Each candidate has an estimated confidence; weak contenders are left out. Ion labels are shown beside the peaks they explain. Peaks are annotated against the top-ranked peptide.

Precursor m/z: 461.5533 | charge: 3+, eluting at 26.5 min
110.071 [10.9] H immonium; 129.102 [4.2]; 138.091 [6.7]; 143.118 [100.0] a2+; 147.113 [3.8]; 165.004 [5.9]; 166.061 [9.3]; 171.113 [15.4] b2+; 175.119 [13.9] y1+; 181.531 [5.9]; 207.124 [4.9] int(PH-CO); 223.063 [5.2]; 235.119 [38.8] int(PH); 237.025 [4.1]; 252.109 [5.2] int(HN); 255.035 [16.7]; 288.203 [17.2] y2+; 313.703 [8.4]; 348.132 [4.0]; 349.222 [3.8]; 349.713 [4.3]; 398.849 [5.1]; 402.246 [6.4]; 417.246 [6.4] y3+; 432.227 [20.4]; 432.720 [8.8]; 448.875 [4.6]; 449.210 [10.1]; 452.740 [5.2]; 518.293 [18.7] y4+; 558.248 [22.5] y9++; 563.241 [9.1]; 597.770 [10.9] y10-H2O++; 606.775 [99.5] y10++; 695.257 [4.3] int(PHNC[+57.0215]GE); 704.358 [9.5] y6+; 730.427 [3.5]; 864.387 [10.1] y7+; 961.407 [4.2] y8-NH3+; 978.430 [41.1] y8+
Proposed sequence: GIPHNC[+57.0215]GETELR
Confidence in the match: firm
Formula: C56H91N19O20S
Theoretical neutral mass: 1381.6408 Da
Bonds covered: 9 of 11
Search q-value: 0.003
Taxon: Homo sapiens
Precursor neutral mass: 1381.638 Da
Peptide ends: one end was not made by the enzyme

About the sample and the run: In terms of species, the sample is from Homo sapiens. Cleaved with trypsin. Tandem mass spectra were obtained on Orbitrap Eclipse by means of HCD fragmentation.